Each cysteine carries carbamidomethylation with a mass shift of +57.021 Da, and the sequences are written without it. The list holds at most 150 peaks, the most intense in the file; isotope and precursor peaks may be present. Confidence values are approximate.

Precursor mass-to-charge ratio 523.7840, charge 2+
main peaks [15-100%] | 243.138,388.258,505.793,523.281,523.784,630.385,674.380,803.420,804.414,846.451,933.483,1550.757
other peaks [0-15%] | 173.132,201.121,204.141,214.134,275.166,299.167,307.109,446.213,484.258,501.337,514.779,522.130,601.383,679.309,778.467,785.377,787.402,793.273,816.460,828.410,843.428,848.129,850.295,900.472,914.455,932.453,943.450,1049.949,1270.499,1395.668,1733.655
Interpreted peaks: 173.132 is a_2; 201.121 is b_2; 204.141 is y_2; 275.166 is y_3; 388.258 is y_4; 501.337 is y_5; 514.779 is precursor-H2O^2+; 523.784 is precursor^2+; 630.385 is y_6; 828.410 is y_8-H2O; 843.428 is b_8; 846.451 is y_8; 900.472 is b_9; 933.483 is y_9
Likeliest peptide: LSSEELLAGK
ID confidence: 99%
Modified residues: none
Calculated mass: 1045.5655 Da
Share of listed intensity explained: 55%
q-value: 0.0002
Observed mass: 1045.553 Da
Order taken from the database: S3-E4

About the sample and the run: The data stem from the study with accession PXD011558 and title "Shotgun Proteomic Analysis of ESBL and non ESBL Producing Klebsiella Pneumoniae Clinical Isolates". The sample originates from Klebsiella pneumoniae subsp. pneumoniae KP5-1. Peptides were produced with trypsin as the protease. Acquisition instrument: TripleTOF 5600.